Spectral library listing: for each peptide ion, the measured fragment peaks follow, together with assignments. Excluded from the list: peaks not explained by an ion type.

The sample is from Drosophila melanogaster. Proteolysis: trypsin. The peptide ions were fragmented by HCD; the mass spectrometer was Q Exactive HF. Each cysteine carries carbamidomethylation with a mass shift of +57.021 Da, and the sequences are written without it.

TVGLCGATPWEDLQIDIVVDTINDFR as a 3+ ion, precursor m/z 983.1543
(229.118 17.2) = int(DL)
(258.144 8.3) = b3
(322.188 60.1) = y2
(343.236 5.1) = a4
(357.175 24.8) = int(DLQ)
(371.232 4.8) = b4
(513.252 5.6) = b5-H2O
(528.208 38.5) = int(PWED)
(531.261 6.4) = b5
(551.256 20.8) = y4
(641.302 22.5) = b7-H2O
(659.320 6.8) = b7
(664.342 9.8) = y5
(742.352 32.6) = b8-H2O
(760.372 31.2) = b8
(765.391 54.5) = y6
(769.357 22.0) = int(PWEDLQ)
(880.417 61.5) = y7
(979.483 100.0) = y8
(1078.556 76.7) = y9
(1191.641 31.3) = y10
(1287.568 19.6) = b12
(1306.671 53.7) = y11
(1382.636 6.8) = b13-H2O
(1419.740 28.4) = y12
Chance of being right: 99%